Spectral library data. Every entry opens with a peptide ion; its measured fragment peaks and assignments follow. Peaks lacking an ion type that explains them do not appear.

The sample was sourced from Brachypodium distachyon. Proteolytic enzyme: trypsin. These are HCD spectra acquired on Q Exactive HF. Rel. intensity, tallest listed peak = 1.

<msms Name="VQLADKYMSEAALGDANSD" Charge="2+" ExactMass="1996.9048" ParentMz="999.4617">
<peak_mz>174.087 186.087 202.082 203.067 211.108 221.076 228.134 244.093 286.140 301.114 317.110 318.092 335.120 341.219 357.176 358.136 388.148 389.130 428.214 527.282 560.194 561.180 578.204 691.290 762.326 818.439 949.482 1236.589 1307.632 1420.707</peak_mz>
<RelativeIntensity>0.10 0.22 0.35 0.13 0.23 0.22 1.00 0.10 0.13 0.09 0.20 0.29 0.27 0.29 0.16 0.23 0.23 0.19 0.09 0.10 0.12 0.35 0.21 0.29 0.10 0.19 0.18 0.14 0.14 0.12</RelativeIntensity>
<ann>"internal NS-CO" "internal AN" "internal NS" "y_2-H2O" "b_2-NH3" "y_2" "b_2" "internal GDA" "internal LGD" "internal DAN" "y_3-H2O" "y_3-NH3" "y_3" "b_3" "internal ALGD" "internal GDAN" "y_4-H2O" "y_4-NH3" "internal QLAD" "b_5" "y_6-H2O" "y_6-NH3" "y_6" "y_7" "y_8" "b_7" "b_8" "b_11" "b_12" "b_13"</ann>
</msms>
P(correct): 0.99

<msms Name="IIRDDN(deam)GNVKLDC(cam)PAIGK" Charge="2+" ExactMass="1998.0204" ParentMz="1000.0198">
<peak_mz>129.103 169.097 204.134 317.218 329.128 485.309 498.304 613.330 628.306 645.339 728.357 760.368 841.916 873.446 898.454 991.019 991.519 1126.593 1271.686 1354.698 1386.699</peak_mz>
<RelativeIntensity>0.23 0.11 0.15 0.21 0.13 0.41 0.13 0.56 0.10 0.45 1.00 0.10 0.10 0.14 0.18 0.14 0.19 0.19 0.33 0.34 0.16</RelativeIntensity>
<ann>"y_1-H2O" "internal PA" "y_2" "y_3" "internal C(cam)PA" "y_5" "b_4" "b_5" "y_6-NH3" "y_6" "b_6" "y_7" "b_15(2+)" "y_8" "b_16(2+)" "prec-H2O(2+)" "prec-H2O(2+) iso1" "b_10" "y_12" "b_12" "y_13"</ann>
</msms>
P(correct): 0.98

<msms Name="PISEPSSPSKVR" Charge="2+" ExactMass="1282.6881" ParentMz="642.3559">
<peak_mz>175.119 183.149 189.087 201.124 211.144 217.082 227.103 280.165 298.176 399.224 409.208 427.219 429.246 484.762 537.284 586.368 593.826 633.346 673.403 760.432 857.484 986.528 1055.551 1056.542 1073.559 1186.643</peak_mz>
<RelativeIntensity>0.11 0.99 0.07 0.04 0.40 0.10 0.04 0.07 0.22 0.07 0.14 0.21 0.21 0.04 0.08 0.12 0.04 0.05 0.05 0.08 1.00 0.12 0.03 0.04 0.71 0.07</RelativeIntensity>
<ann>"y_1" "a_2" "internal SE-CO" "internal IS" "b_2" "internal SE" "internal EP" "b_3-H2O" "b_3" "a_4" "b_4-H2O" "b_4" "y_8(2+)" "y_9-H2O(2+)" "y_10(2+)" "y_5" "y_11(2+)" "prec-H2O(2+)" "y_6" "y_7" "y_8" "y_9" "y_10-H2O" "y_10-NH3" "y_10" "y_11"</ann>
</msms>
P(correct): 0.99